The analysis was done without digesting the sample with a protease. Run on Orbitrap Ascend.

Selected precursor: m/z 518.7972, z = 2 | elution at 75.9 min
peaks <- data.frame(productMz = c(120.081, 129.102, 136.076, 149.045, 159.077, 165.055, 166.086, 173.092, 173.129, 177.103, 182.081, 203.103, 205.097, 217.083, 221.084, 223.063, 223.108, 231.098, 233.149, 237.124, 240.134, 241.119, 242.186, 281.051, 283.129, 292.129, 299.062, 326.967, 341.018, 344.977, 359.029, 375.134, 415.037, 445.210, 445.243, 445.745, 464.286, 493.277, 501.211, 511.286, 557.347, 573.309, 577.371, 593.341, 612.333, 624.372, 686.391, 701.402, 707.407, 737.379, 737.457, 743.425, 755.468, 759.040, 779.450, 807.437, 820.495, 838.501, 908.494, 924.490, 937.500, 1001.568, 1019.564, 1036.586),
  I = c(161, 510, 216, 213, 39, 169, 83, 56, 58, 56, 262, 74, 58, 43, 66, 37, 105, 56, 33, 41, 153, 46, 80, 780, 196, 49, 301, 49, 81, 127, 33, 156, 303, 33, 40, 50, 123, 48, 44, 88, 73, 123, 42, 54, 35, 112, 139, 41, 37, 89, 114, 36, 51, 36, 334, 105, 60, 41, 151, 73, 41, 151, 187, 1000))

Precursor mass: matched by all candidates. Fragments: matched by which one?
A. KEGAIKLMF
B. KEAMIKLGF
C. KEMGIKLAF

Choice B, KEAMIKLGF. b and y ions matched in the spectrum: 3 for A, 8 for B and 4 for C.

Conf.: 99%
Fragment assignments: immonium F 120.081; y1 166.086; y2-H2O 205.097; y2 223.108; b2-H2O 240.134; b2-NH3 241.119; y8-H2O++ 445.745; y4 464.286; b5 573.309; y5 577.371; b6 701.402; y7 779.450; y8 908.494; precursor 1036.586